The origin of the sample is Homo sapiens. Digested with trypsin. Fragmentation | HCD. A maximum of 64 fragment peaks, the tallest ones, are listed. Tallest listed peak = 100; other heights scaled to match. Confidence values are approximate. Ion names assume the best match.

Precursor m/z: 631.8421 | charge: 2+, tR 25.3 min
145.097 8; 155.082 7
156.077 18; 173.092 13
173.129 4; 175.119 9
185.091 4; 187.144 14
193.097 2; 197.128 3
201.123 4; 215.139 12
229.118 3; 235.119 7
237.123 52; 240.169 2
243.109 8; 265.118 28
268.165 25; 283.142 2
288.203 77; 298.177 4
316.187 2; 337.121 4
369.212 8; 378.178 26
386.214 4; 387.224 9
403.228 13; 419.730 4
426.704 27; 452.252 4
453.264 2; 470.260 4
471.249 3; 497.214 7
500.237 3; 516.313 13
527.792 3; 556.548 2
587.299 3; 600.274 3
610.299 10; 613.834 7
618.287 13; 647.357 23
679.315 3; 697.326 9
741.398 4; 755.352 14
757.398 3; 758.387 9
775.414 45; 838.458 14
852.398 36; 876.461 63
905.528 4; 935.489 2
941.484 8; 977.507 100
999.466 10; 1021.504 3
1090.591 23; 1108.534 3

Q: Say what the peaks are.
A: 175.119 [y1]; 288.203 [y2]; 403.228 [y3]; 516.313 [y4]; 647.357 [y5]; 775.414 [y6]; 876.461 [y7]; 977.507 [y8]; 1090.591 [y9]; 173.092 [b2]; 387.224 [b4]; 757.398 [y6-H2O]; 758.387 [y6-NH3]; 155.082 [b2-H2O]; 268.165 [b3-H2O]; 369.212 [b4-H2O]; 470.260 [b5-H2O]; 145.097 [a2]; 187.144 [internal TI-CO]; 197.128 [internal TI-H2O]; 201.123 [internal LD-CO]; 215.139 [internal TI]; 229.118 [internal LD]; 298.177 [internal TIT-H2O]; 316.187 [internal TIT]

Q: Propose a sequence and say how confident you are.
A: ATITTQMLDIR (very high)

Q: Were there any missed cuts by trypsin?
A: No, none.

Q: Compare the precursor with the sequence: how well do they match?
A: Calculated m/z 631.8423 implies an error of -0.3 ppm.

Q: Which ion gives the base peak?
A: At m/z 977.507: y8, corresponding to the last 8 residues (TTQMLDIR), charge 1+.